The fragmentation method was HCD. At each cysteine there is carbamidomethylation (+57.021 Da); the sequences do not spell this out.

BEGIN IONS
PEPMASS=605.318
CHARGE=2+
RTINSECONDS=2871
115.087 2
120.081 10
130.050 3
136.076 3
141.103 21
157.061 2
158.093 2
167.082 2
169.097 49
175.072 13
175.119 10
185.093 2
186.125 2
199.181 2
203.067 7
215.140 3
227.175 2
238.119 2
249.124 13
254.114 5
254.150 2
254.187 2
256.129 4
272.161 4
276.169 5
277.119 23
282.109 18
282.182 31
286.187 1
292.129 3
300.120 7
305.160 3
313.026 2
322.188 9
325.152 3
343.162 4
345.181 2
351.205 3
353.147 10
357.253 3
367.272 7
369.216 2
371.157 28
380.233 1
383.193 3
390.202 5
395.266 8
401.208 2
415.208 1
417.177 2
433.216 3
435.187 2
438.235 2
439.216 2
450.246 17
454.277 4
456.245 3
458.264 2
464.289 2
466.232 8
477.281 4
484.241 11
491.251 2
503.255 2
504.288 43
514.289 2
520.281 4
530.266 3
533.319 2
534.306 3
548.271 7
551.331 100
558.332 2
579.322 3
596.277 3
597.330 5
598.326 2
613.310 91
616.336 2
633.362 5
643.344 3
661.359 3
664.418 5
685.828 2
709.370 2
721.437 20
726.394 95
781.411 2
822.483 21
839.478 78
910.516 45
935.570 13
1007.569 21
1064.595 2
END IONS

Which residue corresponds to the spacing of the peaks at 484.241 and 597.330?
Subtraction gives 113.089, which matches the residue mass of leucine or isoleucine (L/I) (113.084).

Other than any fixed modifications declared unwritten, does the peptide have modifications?
None to report.

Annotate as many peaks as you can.
y5 (726.394); y4 (613.310); y6 (839.478); internal PA (169.097); y7 (910.516); y8++ (504.288); internal PAL (282.182); b4 (371.157); internal PA-CO (141.103); y8 (1007.569); b3-H2O (282.109); y3 (450.246); a2 (175.072); b5 (484.241); imm. F (120.081); b4-H2O (353.147); y1 (175.119); y2 (322.188); internal PALL (395.266); b5-H2O (466.232); b2 (203.067); b3 (300.120); b6 (597.330); internal SPA (256.129); a4 (343.162); y2-NH3 (305.160); y3-NH3 (433.216); internal YQ (292.129); a5 (456.245); imm. Y (136.076); internal LL-CO (199.181); internal SPA-H2O (238.119); internal SPAL (369.216); internal LL (227.175); internal SP (185.093); y5-NH3 (709.370); internal PALLY (558.332); y1-NH3 (158.093); internal SP-H2O (167.082)

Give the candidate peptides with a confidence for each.
DSPALLYQFR
Confidence in the match: 99%
Other candidates: none found

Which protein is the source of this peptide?
Actin-related protein 8 (ACTR8, Q9H981), residues 371 to 380.

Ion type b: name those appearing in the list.
b2, b3, b4, b5 and b6.